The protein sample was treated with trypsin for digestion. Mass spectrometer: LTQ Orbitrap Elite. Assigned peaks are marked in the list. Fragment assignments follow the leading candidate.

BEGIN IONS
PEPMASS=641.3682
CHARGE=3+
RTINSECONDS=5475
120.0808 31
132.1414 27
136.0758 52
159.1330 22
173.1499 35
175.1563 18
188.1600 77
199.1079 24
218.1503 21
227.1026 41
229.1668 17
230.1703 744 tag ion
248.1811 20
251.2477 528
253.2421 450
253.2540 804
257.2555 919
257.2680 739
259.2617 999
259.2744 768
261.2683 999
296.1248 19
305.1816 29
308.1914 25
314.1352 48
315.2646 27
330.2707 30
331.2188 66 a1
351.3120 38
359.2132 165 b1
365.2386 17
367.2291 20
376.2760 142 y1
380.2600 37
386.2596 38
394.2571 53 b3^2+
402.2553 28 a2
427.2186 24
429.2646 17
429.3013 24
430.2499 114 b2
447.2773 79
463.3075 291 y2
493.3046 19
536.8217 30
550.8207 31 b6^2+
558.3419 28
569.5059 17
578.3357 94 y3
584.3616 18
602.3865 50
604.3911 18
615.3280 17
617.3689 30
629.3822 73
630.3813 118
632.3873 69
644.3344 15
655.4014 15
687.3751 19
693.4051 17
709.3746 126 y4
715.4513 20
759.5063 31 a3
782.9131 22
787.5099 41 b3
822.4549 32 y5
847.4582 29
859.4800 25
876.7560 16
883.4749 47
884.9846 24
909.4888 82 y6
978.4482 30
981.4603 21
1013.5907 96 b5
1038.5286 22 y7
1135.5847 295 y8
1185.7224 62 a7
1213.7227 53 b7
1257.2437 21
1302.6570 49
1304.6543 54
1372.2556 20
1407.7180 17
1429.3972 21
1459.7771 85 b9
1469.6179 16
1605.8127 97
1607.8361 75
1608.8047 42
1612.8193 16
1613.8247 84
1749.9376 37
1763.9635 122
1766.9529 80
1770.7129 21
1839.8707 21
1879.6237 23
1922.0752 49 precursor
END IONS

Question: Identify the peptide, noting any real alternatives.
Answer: (+229.16)-EAK(+229.16)PESLMDSK(+229.16)
P(correct): 99%